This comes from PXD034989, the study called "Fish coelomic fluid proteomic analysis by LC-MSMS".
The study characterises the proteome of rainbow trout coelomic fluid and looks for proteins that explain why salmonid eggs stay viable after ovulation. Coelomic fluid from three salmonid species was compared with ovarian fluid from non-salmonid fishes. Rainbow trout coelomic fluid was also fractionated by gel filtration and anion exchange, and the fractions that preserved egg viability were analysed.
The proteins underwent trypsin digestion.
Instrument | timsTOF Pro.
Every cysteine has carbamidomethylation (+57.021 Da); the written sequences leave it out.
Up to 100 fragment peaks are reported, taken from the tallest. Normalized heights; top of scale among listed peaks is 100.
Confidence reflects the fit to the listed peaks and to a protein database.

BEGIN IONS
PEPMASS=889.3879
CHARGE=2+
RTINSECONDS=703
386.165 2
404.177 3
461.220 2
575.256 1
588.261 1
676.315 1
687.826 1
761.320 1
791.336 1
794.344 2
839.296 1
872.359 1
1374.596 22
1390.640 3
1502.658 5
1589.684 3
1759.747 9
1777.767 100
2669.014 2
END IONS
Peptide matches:
#1 STSQPSGDQVDTNPGCK (confident, 99%)
Modified residues: only the fixed ones
Error: +1.6 ppm
Matched intensity: 87%
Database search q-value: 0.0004
Neutral mass: 1776.761 Da
Order not shown by the fragments: S1-T2, P5-S6, G7-V10, P14-K17
Annotation: y4+ 461.220 | y5+ 575.256 | y6+ 676.315 | y7+ 791.336 | y13+ 1374.596 | y14+ 1502.658 | y15+ 1589.684 | b4+ 404.177 | b6+ 588.261 | b4-H2O+ 386.165 | precursor+ 1777.767